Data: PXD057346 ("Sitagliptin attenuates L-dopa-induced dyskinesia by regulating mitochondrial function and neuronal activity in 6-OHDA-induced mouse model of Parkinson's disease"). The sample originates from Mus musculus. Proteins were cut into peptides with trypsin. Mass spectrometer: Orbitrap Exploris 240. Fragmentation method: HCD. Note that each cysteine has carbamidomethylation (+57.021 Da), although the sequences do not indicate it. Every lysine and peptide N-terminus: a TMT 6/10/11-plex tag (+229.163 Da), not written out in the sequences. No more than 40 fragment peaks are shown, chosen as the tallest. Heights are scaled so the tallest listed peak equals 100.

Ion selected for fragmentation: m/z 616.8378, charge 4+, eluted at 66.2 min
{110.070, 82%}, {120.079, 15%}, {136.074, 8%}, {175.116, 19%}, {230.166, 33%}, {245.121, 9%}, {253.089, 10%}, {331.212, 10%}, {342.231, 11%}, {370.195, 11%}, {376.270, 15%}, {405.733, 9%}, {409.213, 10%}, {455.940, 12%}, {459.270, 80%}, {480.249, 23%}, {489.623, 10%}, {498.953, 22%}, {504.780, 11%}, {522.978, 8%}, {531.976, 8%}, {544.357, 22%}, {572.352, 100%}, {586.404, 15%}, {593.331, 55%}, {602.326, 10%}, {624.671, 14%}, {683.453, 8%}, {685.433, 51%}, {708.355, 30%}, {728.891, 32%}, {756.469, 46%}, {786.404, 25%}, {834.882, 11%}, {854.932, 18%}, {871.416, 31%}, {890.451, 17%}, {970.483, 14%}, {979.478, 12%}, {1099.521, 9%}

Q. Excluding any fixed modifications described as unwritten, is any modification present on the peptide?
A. Nope.

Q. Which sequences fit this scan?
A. TQLIAHDKEVYDIAFSR [very strong]

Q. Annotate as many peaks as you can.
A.
mz,ion
110.070,Imm-H
120.079,Imm-F
136.074,Imm-Y
175.116,y1
230.166,intact tag
245.121,y2-NH3
253.089,int HD
331.212,b1
409.213,y3
455.940,b8+++
459.270,b2
480.249,y4
498.953,b9+++
504.780,b7++
531.976,b10+++
544.357,a3
572.352,b3
593.331,y5
602.326,int DKE
624.671,b12+++
685.433,b4
708.355,y6
728.891,y10++
756.469,b5
786.404,y11++
854.932,y12++
871.416,y7
890.451,y13++
970.483,y8
1099.521,y9